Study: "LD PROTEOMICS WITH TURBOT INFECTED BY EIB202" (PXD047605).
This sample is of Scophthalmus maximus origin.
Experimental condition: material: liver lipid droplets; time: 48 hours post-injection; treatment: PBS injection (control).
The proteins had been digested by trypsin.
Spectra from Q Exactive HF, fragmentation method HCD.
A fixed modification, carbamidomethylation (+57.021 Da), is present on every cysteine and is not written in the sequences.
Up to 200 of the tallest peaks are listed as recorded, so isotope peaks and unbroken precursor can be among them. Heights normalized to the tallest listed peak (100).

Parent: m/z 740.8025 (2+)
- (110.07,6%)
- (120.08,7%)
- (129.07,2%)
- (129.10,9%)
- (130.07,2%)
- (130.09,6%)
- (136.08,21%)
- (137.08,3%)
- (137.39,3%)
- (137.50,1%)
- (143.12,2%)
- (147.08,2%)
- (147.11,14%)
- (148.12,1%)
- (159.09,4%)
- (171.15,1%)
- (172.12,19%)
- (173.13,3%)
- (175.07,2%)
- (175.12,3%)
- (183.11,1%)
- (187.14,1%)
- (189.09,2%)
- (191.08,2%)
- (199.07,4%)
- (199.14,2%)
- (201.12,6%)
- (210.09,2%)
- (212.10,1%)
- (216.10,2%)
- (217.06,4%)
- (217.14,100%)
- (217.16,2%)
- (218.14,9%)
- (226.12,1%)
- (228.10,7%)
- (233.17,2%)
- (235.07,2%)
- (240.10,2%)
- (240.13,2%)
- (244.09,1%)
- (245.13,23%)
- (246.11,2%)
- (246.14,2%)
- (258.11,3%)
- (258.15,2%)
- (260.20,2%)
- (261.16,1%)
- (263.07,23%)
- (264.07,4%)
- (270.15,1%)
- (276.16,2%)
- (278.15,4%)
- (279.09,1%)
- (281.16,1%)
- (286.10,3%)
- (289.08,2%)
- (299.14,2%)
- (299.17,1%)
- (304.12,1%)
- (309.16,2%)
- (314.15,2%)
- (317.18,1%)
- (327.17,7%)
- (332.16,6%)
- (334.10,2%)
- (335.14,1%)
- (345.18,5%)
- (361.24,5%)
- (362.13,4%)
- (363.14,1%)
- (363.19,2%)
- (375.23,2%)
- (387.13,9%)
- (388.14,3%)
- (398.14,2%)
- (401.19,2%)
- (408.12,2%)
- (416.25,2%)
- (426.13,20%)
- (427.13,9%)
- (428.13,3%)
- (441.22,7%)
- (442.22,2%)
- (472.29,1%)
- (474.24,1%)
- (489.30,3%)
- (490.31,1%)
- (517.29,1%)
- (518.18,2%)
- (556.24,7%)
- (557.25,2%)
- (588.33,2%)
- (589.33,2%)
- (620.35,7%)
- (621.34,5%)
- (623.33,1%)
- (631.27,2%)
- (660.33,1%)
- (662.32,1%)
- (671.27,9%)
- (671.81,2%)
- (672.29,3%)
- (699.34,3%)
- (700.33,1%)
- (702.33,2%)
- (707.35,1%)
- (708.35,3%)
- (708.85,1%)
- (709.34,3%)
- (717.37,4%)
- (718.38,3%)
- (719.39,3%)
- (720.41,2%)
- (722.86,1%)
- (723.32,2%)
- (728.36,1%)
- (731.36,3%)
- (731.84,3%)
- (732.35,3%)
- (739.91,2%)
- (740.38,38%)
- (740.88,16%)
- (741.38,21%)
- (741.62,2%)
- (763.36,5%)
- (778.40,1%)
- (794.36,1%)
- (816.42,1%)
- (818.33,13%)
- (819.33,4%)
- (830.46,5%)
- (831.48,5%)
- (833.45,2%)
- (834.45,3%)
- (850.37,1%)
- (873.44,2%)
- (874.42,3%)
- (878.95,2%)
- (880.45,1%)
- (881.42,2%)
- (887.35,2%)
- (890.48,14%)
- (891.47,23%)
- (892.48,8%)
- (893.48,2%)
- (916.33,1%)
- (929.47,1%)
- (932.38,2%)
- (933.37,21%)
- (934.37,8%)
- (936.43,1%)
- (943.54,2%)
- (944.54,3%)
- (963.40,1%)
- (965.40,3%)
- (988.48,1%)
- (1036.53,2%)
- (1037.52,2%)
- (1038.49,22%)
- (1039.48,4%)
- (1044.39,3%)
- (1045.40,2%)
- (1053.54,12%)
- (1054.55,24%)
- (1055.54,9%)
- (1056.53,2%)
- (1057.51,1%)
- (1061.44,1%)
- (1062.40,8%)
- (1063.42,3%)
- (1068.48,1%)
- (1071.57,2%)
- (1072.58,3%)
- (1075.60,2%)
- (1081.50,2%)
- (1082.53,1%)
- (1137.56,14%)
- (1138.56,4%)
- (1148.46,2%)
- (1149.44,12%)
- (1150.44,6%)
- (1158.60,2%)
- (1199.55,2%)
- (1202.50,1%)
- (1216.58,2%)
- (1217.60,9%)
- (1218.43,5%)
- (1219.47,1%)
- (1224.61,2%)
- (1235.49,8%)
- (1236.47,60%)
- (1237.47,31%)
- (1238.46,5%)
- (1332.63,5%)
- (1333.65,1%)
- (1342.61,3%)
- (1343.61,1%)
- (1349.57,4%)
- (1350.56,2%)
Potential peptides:
  MISSEN(deam)FDDYMK (confidence 0.99)
PTMs: deamidation on N6 | Theoretical neutral mass: 1479.5898 Da | Share of listed intensity explained: 40% | Bond coverage: 11 of 11 | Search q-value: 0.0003
Peak labels: Imm-F = 120.08, y1-H2O = 129.10, y1-NH3 = 130.09, Imm-Y = 136.08, Imm-Y isotope = 137.08, internal-SS-CO = 147.08, y1 = 147.11, y1 isotope = 148.12, internal-IS-CO = 173.13, internal-SS = 175.07, internal-IS-H2O = 183.11, internal-IS = 201.12, a2 = 217.14, a2 isotope = 218.14, b2 = 245.13, b2 isotope = 246.14, y2 = 278.15, internal-SSE-H2O = 286.10, internal-SSE = 304.12, b3-H2O = 314.15, b3 = 332.16, b4-H2O = 401.19, y3 = 441.22, y3 isotope = 442.22, y4 = 556.24, y4 isotope = 557.25, y5 = 671.27, y6 = 818.33, y6 isotope = 819.33, y7-NH3 = 916.33, y7 = 933.37, y7 isotope = 934.37, y8-H2O = 1044.39, y8-H2O isotope = 1045.40, y8 = 1062.40, y9 = 1149.44, y9 isotope = 1150.44, y10 = 1236.47, y10 isotope = 1237.47, y11 = 1349.57